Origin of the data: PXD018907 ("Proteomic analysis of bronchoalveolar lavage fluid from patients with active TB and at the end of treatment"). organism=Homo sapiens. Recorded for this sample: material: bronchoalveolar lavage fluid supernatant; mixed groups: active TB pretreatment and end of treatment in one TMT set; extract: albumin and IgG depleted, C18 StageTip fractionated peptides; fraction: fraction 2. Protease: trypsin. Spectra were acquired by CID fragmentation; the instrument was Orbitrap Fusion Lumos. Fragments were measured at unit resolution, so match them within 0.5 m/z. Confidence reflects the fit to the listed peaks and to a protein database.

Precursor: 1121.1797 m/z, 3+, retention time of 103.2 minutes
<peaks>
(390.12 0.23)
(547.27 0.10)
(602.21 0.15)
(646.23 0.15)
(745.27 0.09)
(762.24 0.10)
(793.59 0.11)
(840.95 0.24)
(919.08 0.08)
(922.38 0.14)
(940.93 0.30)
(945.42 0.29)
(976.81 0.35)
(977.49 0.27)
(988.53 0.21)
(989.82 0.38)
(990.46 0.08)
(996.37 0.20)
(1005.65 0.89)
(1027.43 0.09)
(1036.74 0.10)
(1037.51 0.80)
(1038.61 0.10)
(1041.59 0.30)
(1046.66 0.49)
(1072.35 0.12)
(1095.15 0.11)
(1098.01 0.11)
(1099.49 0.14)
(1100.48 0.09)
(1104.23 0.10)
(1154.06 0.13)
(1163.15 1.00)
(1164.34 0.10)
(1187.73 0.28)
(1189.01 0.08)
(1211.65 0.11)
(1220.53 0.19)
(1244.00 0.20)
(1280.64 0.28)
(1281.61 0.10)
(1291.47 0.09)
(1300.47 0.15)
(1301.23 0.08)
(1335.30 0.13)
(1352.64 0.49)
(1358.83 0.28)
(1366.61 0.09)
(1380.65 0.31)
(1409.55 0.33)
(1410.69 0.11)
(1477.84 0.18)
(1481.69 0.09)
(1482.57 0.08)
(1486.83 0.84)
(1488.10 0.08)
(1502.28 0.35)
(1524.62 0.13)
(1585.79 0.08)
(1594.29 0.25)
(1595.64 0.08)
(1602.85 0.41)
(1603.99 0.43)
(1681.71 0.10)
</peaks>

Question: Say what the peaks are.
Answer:
- y_3, 390.12
- y_5, 602.21
- y_6, 762.24
- y_8, 988.53
- y_10, 1280.64
- y_11, 1409.55
- y_12, 1524.62
- y_13^2, 840.95
- y_15^2, 940.93
- y_16^2, 1005.65
- y_19^2, 1163.15
- y_20^2, 1220.53
- y_22^2, 1358.83
- y_25^2, 1502.28
- b_3, 547.27
- b_4, 646.23
- b_6, 922.38
- b_7, 1037.51
- b_10, 1352.64
- b_11, 1481.69
- b_13, 1681.71
- b_15^2, 976.81
- b_16^2, 1041.59
- b_18^2, 1187.73
- b_19^2, 1244.00
- b_20^2, 1300.47
- b_21^2, 1380.65
- b_23^2, 1486.83
- b_25^2, 1594.29
- y_6-NH3, 745.27
- y_9-H2O, 1099.49
- y_19-H2O^2, 1154.06
- y_20-H2O^2, 1211.65
- b_23-H2O^2, 1477.84
- b_7 iso1, 1038.61
- y_10 iso1, 1281.61
- y_11 iso1, 1410.69
- b_11 iso1, 1482.57

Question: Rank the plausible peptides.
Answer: [TMT6plex]-ESTVFEDLSDEAERDEYELLC[Carbamidomethyl]PDNTR, 99%

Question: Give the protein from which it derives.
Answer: Lactotransferrin (LTF, P02788), residues 230 to 255.

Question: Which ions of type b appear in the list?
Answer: b3, b4, b6, b7, b10, b11, b13, b15, b16, b18, b19, b20, b21, b23 and b25.

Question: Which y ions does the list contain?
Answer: y3, y5, y6, y8, y10, y11, y12, y13, y15, y16, y19, y20, y22 and y25.

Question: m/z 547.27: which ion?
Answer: mz=547.27; ion=b_3; description=the first 3 residues (EST), charge 1+